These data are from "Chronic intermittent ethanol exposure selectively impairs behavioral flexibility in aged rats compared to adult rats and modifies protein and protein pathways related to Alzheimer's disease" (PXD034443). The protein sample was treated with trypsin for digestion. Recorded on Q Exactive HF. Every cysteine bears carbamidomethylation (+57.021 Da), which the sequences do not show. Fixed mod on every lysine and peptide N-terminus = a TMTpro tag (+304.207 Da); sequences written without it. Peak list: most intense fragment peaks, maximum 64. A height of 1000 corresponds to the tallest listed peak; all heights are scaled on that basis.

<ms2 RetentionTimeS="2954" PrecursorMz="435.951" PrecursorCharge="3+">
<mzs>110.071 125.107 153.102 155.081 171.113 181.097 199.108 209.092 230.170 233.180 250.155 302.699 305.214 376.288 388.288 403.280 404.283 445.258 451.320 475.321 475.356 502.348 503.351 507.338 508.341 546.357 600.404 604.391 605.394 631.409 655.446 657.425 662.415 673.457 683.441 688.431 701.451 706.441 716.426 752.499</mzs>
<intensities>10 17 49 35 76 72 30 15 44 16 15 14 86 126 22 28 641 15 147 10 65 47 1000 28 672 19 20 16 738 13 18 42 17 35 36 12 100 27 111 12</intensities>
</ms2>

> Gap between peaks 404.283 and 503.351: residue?
gap=99.068; residue=valine (V); residue mass=99.068

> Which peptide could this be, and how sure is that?
VVPTPGK (confident, 99%)

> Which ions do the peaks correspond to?
- 503.351: b2
- 605.394: y3
- 508.341: y2
- 404.283: b1
- 451.320: y1
- 376.288: a1
- 701.451: b4
- 305.214: tag ion
- 171.113: PT-CO internal
- 181.097: PT-H2O internal
- 475.356: a2
- 683.441: b4-H2O
- 673.457: a4
- 155.081: PG internal
- 199.108: PT internal
- 706.441: y4
- 600.404: b3
- 688.431: y4-H2O

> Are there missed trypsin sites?
Missed cleavages: none.